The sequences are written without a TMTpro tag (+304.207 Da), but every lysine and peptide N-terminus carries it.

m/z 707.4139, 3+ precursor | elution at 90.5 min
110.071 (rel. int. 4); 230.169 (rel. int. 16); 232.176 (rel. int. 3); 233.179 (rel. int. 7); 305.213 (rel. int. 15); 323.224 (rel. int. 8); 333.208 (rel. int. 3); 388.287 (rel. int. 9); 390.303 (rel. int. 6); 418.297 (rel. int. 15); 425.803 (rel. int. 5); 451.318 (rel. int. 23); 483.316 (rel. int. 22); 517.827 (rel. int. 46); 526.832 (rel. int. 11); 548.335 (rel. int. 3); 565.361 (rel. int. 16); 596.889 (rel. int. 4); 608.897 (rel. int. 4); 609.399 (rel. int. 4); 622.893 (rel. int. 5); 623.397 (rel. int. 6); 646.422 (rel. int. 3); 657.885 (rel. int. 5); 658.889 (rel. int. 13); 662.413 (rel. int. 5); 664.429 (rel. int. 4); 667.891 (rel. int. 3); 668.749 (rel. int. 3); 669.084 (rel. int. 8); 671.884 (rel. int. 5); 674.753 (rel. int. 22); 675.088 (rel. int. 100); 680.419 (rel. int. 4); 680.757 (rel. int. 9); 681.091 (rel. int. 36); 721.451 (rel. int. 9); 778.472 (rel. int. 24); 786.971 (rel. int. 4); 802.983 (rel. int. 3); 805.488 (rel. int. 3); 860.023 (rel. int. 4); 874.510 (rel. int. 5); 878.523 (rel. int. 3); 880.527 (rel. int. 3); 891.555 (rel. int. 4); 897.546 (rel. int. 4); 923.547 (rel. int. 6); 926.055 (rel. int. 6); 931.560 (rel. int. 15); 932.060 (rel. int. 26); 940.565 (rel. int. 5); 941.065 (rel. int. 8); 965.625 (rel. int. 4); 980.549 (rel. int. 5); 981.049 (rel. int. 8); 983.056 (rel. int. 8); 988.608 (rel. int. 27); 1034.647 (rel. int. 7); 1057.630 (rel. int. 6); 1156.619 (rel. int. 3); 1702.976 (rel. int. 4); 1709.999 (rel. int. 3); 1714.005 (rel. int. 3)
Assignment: IKDS[Phospho]PLGGVNK
Probability: 0.99
Calculated mass: 2119.2224 Da
Explained intensity: 42%
Bonds covered: 10 of 10
Stretches of unproven order: none
Annotated peaks:
tag ion	305.213
a1	390.303
b1	418.297
b2^2	425.803
y1	451.318
b3^2	483.316
b4-98^2	517.827
y2-17	548.335
y2	565.361
b6-98^2	622.893
b6-98^2 13C	623.397
y3-18	646.422
y3	664.429
b6^2	671.884
precursor-98^3	674.753
y4	721.451
y5	778.472
y10-98^2	802.983
y6	891.555
b3	965.625
y7	988.608
b4-98	1034.647
y8-98	1057.630

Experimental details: Phosphoproteomics runs (pSer/pThr/pTyr) of TMT-labelled multiplexed samples, acquired in several TMT batches, each fractionated before LC-MS. Conditions of this sample: fraction: 1. Proteins were proteolysed with trypsin. Fragmentation method: HCD.